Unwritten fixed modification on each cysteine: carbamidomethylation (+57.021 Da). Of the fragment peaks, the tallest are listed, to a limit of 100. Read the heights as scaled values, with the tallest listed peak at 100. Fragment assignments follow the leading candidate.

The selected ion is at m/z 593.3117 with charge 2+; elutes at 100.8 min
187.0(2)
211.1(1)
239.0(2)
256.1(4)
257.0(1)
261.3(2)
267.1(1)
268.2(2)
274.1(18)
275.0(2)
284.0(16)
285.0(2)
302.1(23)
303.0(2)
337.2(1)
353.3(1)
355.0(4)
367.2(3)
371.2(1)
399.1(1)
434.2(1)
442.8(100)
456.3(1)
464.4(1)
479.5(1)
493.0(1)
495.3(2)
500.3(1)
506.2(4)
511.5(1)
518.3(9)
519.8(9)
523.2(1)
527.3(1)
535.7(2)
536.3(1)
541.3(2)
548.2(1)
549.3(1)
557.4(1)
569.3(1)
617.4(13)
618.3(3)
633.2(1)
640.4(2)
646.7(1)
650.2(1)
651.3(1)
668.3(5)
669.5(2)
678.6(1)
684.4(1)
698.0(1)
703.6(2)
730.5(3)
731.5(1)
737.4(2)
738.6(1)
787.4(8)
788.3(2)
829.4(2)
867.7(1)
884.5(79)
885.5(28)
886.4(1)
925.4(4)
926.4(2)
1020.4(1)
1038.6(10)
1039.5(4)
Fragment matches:
  261.3 y2 +LE
  518.3 y4 +KE
  617.4 y5 +V
  730.5 y6 +L
  787.4 y7 +G
  884.5 y8 +P
  442.8 y8++
  302.1 b2 +DW
  668.3 b6
  925.4 b8 +KE
  1038.6 b9 +L
  519.8 b9++
  284.0 b2-H2O
  274.1 a2
  618.3 y5 iso1
  731.5 y6 iso1
  788.3 y7 iso1
  885.5 y8 iso1
  926.4 b8 iso1
  1039.5 b9 iso1
Candidate: DWPGLVKELE
Est. probability: 99%
Chemical formula: C55H84N12O17 | Explained intensity: 81% | Bond coverage: 7 of 9 | Organism: Schizosaccharomyces pombe | Observed mass: 1184.609 Da | Stretches of unproven order: D1-W2, K7-E8

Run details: Sample: Schizosaccharomyces pombe OY26. Experimental condition: strain: oy26; material: whole cell lysate; extract: in-gel digest with AspN. Proteolysis was carried out with Asp-N. Mass spectrometer LTQ Orbitrap Elite, fragmentation CID. Fragment masses are of low resolution, good to about 0.5 m/z.